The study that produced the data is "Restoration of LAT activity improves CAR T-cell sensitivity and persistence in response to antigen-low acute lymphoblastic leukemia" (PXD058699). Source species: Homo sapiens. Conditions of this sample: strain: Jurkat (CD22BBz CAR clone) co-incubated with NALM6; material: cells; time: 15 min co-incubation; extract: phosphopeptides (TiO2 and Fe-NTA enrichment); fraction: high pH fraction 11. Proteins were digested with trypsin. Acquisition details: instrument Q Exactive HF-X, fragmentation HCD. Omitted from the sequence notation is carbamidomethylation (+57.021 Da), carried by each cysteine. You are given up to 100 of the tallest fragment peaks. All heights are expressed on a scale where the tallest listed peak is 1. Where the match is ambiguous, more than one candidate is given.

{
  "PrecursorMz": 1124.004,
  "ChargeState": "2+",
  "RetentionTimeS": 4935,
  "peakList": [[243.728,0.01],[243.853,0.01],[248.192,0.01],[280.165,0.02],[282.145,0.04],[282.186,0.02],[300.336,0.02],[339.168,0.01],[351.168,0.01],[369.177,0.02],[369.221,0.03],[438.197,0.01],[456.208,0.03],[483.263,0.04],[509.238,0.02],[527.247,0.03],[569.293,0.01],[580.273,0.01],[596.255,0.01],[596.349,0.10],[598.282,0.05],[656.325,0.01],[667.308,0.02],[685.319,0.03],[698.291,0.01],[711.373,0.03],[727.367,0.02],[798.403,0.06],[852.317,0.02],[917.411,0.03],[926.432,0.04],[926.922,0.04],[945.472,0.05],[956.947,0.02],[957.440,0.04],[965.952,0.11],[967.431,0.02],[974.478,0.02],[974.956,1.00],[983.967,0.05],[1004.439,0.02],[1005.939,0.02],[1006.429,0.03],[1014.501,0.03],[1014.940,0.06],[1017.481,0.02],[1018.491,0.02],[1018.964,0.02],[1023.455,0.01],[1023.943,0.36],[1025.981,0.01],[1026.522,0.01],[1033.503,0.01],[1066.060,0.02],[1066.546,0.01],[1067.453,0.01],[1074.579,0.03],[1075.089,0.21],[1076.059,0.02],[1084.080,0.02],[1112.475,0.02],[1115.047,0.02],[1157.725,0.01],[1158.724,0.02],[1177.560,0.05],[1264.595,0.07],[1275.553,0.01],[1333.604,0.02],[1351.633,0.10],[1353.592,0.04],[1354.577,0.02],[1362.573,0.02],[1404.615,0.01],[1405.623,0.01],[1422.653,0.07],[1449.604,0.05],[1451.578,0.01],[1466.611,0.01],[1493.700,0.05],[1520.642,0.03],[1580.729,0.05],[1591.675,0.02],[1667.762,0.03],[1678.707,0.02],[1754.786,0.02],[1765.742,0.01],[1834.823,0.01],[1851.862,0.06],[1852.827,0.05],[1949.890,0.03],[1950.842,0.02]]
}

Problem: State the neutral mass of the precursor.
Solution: That works out to 2245.993 Da: (m/z − 1.00728) × 2.

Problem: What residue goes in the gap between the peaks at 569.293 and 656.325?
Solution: The two peaks differ by 87.032; this matches serine (S), residue mass 87.032.

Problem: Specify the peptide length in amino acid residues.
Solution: 21 residues in total.

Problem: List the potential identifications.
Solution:
1. LSPPSSSAASSYS[+79.9663]FSDLNSTR[+6.0201] (high)

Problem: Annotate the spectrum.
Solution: 280.165 [b3-H2O]; 282.145 [internal SPP]; 282.186 [y2]; 369.177 [internal SPPS]; 369.221 [y3]; 456.208 [internal PPSSS]; 483.263 [y4]; 527.247 [internal PPSSSA]; 569.293 [b6]; 596.349 [y5]; 656.325 [b7]; 711.373 [y6]; 727.367 [b8]; 798.403 [b9]; 926.432 [y18-H3PO4 2+]; 945.472 [y8]; 974.956 [y19-H3PO4 2+]; 1014.501 [y9-H3PO4]; 1014.940 [y19-H2O 2+]; 1023.943 [y19 2+]; 1067.453 [y20 2+]; 1112.475 [y9]; 1177.560 [y10-H3PO4]; 1264.595 [y11-H3PO4]; 1275.553 [y10]; 1351.633 [b14-H3PO4]; 1362.573 [y11]; 1422.653 [y13-H3PO4]; 1449.604 [b14]; 1493.700 [y14-H3PO4]; 1520.642 [y13]; 1580.729 [y15-H3PO4]; 1591.675 [y14]; 1667.762 [y16-H3PO4]; 1678.707 [y15]; 1754.786 [y17-H3PO4]; 1765.742 [y16]; 1851.862 [y18-H3PO4]

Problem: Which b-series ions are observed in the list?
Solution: b6, b7, b8, b9 and b14.

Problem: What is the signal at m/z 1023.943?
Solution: m/z 1023.943 is due to y19 2+, that is, the last 19 residues (PPSSSAASSYSFSDLNSTR), charge 2+.

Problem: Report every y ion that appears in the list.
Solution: y2, y3, y4, y5, y6, y8, y9, y10, y11, y13, y14, y15, y16, y19 and y20.